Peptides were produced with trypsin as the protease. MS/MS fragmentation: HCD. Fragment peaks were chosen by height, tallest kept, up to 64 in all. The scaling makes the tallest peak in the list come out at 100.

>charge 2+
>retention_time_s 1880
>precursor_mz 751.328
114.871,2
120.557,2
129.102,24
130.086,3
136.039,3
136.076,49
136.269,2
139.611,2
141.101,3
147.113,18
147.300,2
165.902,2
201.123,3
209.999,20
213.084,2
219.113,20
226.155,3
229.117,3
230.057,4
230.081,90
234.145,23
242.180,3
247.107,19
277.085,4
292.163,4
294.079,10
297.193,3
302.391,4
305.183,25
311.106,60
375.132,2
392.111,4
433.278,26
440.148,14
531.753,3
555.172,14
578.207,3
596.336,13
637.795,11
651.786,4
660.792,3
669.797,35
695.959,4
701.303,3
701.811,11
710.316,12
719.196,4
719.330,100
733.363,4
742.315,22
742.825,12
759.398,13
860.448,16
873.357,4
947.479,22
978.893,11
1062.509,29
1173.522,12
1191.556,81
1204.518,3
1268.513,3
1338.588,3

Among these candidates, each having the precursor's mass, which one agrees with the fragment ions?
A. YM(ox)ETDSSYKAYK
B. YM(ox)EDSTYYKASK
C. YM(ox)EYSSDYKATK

Best fit: B

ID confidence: high, 99%
Peak labels: 129.102 is y1-H2O+; 130.086 is y1-NH3+; 136.076 is immonium Y; 147.113 is y1+; 234.145 is y2+; 247.107 is b2-CH4SO+; 277.085 is int(M(ox)E); 292.163 is int(YK); 305.183 is y3+; 311.106 is b2+; 392.111 is int(M(ox)ED); 433.278 is y4+; 440.148 is b3+; 531.753 is y9++; 555.172 is b4+; 578.207 is b5-CH4SO+; 596.336 is y5+; 637.795 is y11-CH4SO++; 660.792 is y11-H2O++; 669.797 is y11++; 719.330 is precursor-CH4SO++; 742.315 is precursor-H2O++; 742.825 is precursor-NH3++; 759.398 is y6+; 860.448 is y7+; 947.479 is y8+; 1062.509 is y9+; 1173.522 is y10-H2O+; 1191.556 is y10+; 1204.518 is b10-CH4SO+; 1268.513 is b10+; 1338.588 is y11+